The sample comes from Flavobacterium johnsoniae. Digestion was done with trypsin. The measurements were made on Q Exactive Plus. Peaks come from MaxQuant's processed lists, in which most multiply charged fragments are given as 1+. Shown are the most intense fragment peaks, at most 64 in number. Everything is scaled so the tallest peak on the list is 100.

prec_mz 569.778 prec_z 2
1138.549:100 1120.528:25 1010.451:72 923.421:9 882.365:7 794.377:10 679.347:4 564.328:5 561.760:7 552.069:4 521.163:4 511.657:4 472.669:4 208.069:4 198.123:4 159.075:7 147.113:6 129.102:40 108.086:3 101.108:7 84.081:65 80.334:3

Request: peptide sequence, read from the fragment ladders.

The precursor, m/z 569.778 with charge state 2+, has neutral mass 1137.541 Da.

The y series goes from the C-terminus, and its starting value is water plus a proton (19.018):
y1 147.113: +128.095 = K
y 564.328: +417.215 = an unassigned stretch
y 679.347: +115.019 = D
y 794.377: +115.030 = D
y 923.421: +129.044 = E
y 1010.451: +87.030 = S
End of the y ladder to MH+: 128.10 = K

These steps get as far as KSEDD<417.215>K, leaving the gaps open.

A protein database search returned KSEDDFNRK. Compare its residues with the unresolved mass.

- FNR: calculated 417.212, observed 417.215
Peptide mass: 1137.541 Da (calculated).

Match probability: 99%
Matched peaks:
y1	147.113
y4	564.328
y5	679.347
y6	794.377
y7	923.421
y8	1010.451
y1-H2O	129.102
b2-H2O	198.123
a1	101.108
parent	1138.549
imm. K-NH3	84.081